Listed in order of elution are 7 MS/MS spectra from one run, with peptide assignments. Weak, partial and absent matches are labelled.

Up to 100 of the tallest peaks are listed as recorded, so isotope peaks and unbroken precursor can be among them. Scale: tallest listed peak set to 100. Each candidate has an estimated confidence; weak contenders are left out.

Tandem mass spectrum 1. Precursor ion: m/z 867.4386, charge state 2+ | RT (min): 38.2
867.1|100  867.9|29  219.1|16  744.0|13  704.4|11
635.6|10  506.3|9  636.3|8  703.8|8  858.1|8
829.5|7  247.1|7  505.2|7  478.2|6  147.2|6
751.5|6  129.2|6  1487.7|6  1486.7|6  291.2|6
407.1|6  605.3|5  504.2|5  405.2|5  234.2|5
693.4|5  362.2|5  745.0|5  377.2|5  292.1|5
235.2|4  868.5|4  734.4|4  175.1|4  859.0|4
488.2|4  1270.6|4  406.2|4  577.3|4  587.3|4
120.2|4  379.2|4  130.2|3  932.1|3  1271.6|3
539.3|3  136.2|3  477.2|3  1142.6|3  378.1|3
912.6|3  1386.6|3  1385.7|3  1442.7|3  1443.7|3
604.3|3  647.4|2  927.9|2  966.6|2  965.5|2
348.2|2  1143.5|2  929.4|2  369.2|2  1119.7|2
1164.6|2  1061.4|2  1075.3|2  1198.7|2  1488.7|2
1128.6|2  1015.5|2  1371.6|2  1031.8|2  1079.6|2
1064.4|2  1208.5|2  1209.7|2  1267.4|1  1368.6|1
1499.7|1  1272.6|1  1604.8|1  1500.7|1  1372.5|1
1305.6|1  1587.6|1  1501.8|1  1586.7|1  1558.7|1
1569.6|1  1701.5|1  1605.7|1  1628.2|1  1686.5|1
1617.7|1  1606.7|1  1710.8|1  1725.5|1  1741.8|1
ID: FVTDGANVRFTYAGSK picked at isotope +1
How sure: 99%
Theoretical neutral mass: 1731.8580 Da
Fragment ions: 147.2 [y1]; 234.2 [y2]; 291.2 [y3]; 362.2 [y4]; 929.4 [y8]; 1142.6 [y10]; 1270.6 [y12]; 1385.7 [y13]; 693.4 [y13^2+]; 1486.7 [y14]; 744.0 [y14^2+]; 247.1 [b2]; 348.2 [b3]; 1208.5 [b11]; 1371.6 [b12]; 1442.7 [b13]; 1499.7 [b14]; 1586.7 [b15]; 129.2 [y1-18]; 912.6 [y8-17]; 1569.6 [b15-17]; 219.1 [a2]; 1079.6 [a10]; 1558.7 [a15]; 506.3 [y9-18^2+ or y9-17^2+]; 858.1 [p-18^2+]; 136.2 [imm Y]; 1143.5 [y10 isotope]; 1271.6 [y12 isotope]; 1372.5 [b12 isotope]; 1386.6 [y13 isotope]; 1443.7 [b13 isotope]; 1487.7 [y14 isotope]; 1500.7 [b14 isotope]; 1587.6 [b15 isotope]

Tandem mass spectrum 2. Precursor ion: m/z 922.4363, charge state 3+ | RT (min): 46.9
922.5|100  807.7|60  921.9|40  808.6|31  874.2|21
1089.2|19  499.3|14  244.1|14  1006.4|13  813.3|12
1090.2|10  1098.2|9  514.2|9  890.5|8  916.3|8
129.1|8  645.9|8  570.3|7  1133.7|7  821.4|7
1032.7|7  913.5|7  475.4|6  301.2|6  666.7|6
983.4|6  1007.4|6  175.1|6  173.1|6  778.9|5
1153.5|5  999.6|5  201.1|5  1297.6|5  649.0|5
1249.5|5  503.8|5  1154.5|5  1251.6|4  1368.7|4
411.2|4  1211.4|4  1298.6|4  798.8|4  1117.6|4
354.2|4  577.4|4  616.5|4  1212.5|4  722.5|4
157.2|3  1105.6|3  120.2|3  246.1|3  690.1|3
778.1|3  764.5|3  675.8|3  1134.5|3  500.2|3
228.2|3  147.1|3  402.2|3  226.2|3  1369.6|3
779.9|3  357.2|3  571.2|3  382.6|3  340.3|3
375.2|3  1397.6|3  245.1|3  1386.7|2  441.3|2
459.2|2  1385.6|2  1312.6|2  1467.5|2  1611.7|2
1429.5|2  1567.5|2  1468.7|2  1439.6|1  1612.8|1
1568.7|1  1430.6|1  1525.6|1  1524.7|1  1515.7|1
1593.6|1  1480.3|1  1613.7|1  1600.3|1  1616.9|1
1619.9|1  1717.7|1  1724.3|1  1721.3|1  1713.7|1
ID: AIEMERGNFGGSFAGSFGGAGGHAPGVAR picked at isotope +1
How sure: 80%
Alternatives: another sequence or form (confidence 20%)
Fragment ions: 175.1 [y1]; 246.1 [y2]; 173.1 [y3^2+]; 402.2 [y4]; 499.3 [y5]; 570.3 [y6]; 354.2 [y7^2+]; 764.5 [y8]; 821.4 [y9]; 411.2 [y9^2+]; 475.4 [y11^2+]; 1006.4 [y12]; 503.8 [y12^2+]; 1153.5 [y13]; 577.4 [y13^2+]; 1297.6 [y15]; 1368.7 [y16]; 1515.7 [y17]; 1105.6 [b10]; 1249.5 [b12]; 1467.5 [b14]; 1524.7 [b15]; 1611.7 [b16]; 1098.2 [b23^2+]; 1133.7 [b24^2+]; 807.7 [b26^3+]; 228.2 [y2-18]; 874.2 [y10-18]; 1089.2 [b23-18^2+]; 916.3 [p-18^3+]; 500.2 [y5 isotope]; 571.2 [y6 isotope]; 1007.4 [y12 isotope]; 1154.5 [y13 isotope]; 1298.6 [y15 isotope]; 1369.6 [y16 isotope]; 1468.7 [b14 isotope]; 1525.6 [b15 isotope]; 1612.8 [b16 isotope]

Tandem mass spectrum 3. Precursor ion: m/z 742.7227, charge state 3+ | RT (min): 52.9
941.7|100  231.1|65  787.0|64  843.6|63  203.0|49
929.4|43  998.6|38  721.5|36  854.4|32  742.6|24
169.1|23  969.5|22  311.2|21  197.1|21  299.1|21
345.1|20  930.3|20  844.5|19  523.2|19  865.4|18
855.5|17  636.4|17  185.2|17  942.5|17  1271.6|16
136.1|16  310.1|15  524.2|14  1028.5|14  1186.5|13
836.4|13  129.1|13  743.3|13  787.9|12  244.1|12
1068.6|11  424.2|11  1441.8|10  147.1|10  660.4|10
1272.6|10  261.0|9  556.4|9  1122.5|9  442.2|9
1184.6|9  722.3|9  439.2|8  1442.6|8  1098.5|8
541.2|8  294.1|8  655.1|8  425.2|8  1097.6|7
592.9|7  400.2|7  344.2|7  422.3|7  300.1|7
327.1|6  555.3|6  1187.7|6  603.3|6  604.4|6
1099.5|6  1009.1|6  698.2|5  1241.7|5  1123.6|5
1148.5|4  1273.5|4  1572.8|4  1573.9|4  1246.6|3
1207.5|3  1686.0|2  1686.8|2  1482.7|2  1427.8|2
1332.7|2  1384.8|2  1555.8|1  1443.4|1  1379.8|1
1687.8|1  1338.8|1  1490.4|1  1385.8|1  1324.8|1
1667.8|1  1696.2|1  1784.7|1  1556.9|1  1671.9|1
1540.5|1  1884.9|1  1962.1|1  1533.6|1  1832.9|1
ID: TENPVIMGLSSQN[+0.9840]GQLRGPVK
How sure: 90%
Alternatives: TENPVIMGLSSQNGQ[+0.9840]LRGPVK (confidence 10%)
Theoretical neutral mass: 2225.1474 Da
Precursor mass error: -0.5 ppm
Organism: Mus musculus
Fragment ions, assuming the first: 147.1 [y1]; 400.2 [y4]; 556.4 [y5]; 854.4 [y8]; 969.5 [y9]; 1097.6 [y10]; 1184.6 [y11]; 592.9 [y11^2+]; 1271.6 [y12]; 636.4 [y12^2+]; 1384.8 [y13]; 1441.8 [y14]; 721.5 [y14^2+]; 1572.8 [y15]; 787.0 [y15^2+]; 1686.0 [y16]; 843.6 [y16^2+]; 941.7 [y18^2+]; 998.6 [y19^2+]; 231.1 [b2]; 345.1 [b3]; 442.2 [b4]; 541.2 [b5]; 129.1 [y1-18]; 327.1 [b3-18]; 523.2 [b5-18]; 203.0 [a2]; 855.5 [y8 isotope]; 1272.6 [y12 isotope]; 1385.8 [y13 isotope]; 1442.6 [y14 isotope]; 1573.9 [y15 isotope]; 1686.8 [y16 isotope]

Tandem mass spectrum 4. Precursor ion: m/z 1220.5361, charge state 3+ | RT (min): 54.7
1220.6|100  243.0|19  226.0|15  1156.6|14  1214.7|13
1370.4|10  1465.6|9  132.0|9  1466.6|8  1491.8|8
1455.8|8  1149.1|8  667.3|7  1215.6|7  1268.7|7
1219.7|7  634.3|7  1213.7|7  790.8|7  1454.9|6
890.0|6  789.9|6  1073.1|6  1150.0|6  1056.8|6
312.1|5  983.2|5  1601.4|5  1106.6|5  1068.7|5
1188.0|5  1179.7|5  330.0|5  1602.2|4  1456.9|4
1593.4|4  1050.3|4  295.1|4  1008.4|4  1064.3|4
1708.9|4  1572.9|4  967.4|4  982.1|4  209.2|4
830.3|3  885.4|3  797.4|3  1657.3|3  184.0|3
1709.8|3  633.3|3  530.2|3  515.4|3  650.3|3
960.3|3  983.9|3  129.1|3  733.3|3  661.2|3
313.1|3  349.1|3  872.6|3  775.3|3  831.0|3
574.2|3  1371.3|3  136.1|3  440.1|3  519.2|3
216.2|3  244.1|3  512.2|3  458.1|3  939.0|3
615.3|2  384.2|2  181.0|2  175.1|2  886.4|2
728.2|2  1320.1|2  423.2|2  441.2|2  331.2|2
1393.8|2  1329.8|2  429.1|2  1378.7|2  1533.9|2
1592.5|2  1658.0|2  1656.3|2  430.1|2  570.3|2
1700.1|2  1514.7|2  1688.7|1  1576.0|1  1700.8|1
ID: NQSQGYNQWQQ[+0.9840]GQFWGQKPWSQHYHQGYY
How sure: 35%
Alternatives: NQSQGYNQWQQGQFWGQ[+0.9840]KPWSQHYHQGYY (confidence 25%); NQSQGYNQWQQGQ[+0.9840]FWGQKPWSQHYHQGYY (confidence 10%); NQSQGYNQWQ[+0.9840]QGQFWGQKPWSQHYHQGYY (confidence 10%); another sequence or form (confidence 20%)
Fragment ions, assuming the first: 530.2 [y4]; 667.3 [y5]; 830.3 [y6]; 967.4 [y7]; 1465.6 [y11]; 733.3 [y11^2+]; 797.4 [y12^2+]; 890.0 [y14^2+]; 983.2 [y15^2+]; 1056.8 [y16^2+]; 1149.1 [y18^2+]; 1213.7 [y19^2+]; 1370.4 [y21^2+]; 1491.8 [y23^2+]; 243.0 [b2]; 330.0 [b3]; 458.1 [b4]; 1106.6 [b9]; 384.2 [y3-18]; 512.2 [y4-18]; 1576.0 [y12-18]; 312.1 [b3-18]; 440.1 [b4-18]; 661.2 [b6-17]; 1214.7 [p-18^3+]; 136.1 [imm Y]; 1466.6 [y11 isotope]

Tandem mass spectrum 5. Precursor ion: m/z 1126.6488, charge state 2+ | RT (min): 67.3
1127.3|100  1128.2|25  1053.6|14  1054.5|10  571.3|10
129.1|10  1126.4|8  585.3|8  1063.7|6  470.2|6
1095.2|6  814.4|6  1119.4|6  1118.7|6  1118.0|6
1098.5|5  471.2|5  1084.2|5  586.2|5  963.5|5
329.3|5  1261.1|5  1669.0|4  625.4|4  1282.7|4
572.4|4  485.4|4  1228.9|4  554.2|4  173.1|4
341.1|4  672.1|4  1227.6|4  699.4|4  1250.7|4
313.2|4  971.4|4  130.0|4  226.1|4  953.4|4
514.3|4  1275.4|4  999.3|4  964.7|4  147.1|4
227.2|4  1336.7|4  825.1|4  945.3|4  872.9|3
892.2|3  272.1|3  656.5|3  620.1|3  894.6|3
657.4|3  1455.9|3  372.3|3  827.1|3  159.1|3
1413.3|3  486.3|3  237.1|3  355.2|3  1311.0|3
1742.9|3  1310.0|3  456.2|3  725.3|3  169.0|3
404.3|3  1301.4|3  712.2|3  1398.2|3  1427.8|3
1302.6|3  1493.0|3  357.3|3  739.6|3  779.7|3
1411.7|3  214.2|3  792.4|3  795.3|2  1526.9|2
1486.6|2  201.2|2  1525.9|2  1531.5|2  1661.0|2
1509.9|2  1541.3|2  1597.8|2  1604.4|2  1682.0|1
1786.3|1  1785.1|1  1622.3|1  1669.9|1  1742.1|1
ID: KLLDN[+0.9840]AAADLAAISGQKPLITK
How sure: 55%
Alternatives: KLLDNAAADLAAISGQ[+0.9840]KPLITK (confidence 10%); another sequence or form (confidence 35%)
Fragment ions, assuming the first: 147.1 [y1]; 571.3 [y5]; 699.4 [y6]; 971.4 [y9]; 1525.9 [y15]; 892.2 [y18^2+]; 355.2 [b3]; 470.2 [b4]; 585.3 [b5]; 656.5 [b6]; 1682.0 [b17]; 129.1 [y1-18]; 456.2 [y4-18]; 554.2 [y5-17]; 953.4 [y9-18]; 214.2 [a2]; 1053.6 [b21^2+ or y21-18^2+]; 1118.0 [p-18^2+]; 572.4 [y5 isotope]; 1526.9 [y15 isotope]

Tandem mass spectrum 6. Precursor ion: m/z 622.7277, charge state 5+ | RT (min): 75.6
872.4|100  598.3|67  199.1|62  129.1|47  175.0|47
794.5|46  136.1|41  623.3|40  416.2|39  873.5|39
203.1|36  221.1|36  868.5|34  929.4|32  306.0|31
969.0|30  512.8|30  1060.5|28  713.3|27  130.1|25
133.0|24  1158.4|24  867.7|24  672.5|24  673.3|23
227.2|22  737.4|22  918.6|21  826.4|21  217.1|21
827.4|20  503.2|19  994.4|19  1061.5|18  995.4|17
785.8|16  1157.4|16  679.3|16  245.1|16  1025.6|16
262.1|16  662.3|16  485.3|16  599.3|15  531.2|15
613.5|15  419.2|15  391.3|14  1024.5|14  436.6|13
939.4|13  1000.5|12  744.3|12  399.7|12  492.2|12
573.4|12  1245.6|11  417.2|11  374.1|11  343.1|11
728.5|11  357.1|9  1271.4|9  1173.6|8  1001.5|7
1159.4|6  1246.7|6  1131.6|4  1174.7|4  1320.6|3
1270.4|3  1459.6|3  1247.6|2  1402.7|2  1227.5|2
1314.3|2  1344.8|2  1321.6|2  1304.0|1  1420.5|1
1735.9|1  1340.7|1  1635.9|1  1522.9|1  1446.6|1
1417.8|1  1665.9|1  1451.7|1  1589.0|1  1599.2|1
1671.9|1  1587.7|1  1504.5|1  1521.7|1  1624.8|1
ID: LLEAKN[+0.9840]STAMLTTFNEVNMKPIMDLRK
How sure: 90%
Theoretical neutral mass: 3108.6021 Da
Precursor mass error: -0.0 ppm
Fragment ions: 416.2 [y3]; 531.2 [y4]; 662.3 [y5]; 872.4 [y7]; 1000.5 [y8]; 1131.6 [y9]; 1245.6 [y10]; 737.4 [y12^2+]; 794.5 [y13^2+]; 918.6 [y15^2+]; 969.0 [y16^2+]; 1025.6 [y17^2+]; 227.2 [b2]; 929.4 [b9]; 1060.5 [b10]; 1173.6 [b11]; 129.1 [y1-18]; 679.3 [b13-18^2+]; 199.1 [a2]; 417.2 [y3 isotope]; 873.5 [y7 isotope]; 1001.5 [y8 isotope]; 1061.5 [b10 isotope]; 1174.7 [b11 isotope]; 1246.7 [y10 isotope]

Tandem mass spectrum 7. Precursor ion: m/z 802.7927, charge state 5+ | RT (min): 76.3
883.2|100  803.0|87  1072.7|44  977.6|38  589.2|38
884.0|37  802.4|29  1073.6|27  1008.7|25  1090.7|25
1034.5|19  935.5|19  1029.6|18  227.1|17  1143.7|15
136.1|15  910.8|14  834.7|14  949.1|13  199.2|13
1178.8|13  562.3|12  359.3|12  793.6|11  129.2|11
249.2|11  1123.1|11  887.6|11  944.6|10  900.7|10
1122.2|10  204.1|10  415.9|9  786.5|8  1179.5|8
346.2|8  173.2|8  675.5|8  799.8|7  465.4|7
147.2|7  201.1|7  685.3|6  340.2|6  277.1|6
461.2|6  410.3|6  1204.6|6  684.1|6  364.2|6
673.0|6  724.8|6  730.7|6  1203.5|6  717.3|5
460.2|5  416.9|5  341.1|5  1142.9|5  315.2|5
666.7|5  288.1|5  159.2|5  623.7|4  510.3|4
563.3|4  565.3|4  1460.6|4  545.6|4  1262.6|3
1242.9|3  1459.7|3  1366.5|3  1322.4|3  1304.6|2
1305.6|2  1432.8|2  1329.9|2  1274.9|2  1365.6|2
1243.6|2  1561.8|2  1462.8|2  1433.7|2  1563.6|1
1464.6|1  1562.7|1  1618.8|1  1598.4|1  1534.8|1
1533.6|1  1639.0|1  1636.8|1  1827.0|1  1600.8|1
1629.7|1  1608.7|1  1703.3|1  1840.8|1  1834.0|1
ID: MRHYEIVFM[+15.9949]VHPDQSEQVPGMIERYTAAITGAEGK picked at isotope +3
How sure: 95%
Theoretical neutral mass: 4005.9176 Da
Fragment ions: 147.2 [y1]; 204.1 [y2]; 461.2 [y5]; 562.3 [y6]; 675.5 [y7]; 684.1 [y13^2+]; 834.7 [y16^2+]; 883.2 [y17^2+]; 589.2 [y17^3+]; 1274.9 [y24^2+]; 288.1 [b2]; 717.3 [b5]; 359.3 [b5^2+]; 415.9 [b6^2+]; 465.4 [b7^2+]; 1322.4 [b10]; 1459.7 [b11]; 900.7 [b14^2+]; 1008.7 [b16^2+]; 1072.7 [b17^2+]; 1122.2 [b18^2+]; 129.2 [y1-18]; 315.2 [y3-18]; 1304.6 [b10-18]; 136.1 [imm Y]; 563.3 [y6 isotope]

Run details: Protease for the digest: trypsin. Which instrument and fragmentation? Orbitrap Fusion and HCD. Fragment tolerance: 0.5 m/z.